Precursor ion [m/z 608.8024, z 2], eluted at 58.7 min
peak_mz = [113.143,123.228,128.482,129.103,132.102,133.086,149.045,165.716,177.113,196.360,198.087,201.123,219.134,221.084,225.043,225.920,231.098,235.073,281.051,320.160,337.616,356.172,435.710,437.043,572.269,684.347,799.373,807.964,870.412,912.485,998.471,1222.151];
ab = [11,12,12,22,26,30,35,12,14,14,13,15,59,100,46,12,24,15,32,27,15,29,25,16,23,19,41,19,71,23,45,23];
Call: FAHISQDAQSL (0.99)
Formula: C53H81N15O18
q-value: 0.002
Protein's organism: Homo sapiens
Observed mass: 1215.590 Da
Peak labels:
  132.102 y1
  201.123 y2-H2O
  219.134 y2
  356.172 b3
  435.710 b8++
  684.347 b6
  799.373 b7
  870.412 b8
  998.471 b9

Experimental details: organism=Homo sapiens. Measurement was carried out with no protease digestion. Analysis was carried out on Orbitrap Ascend.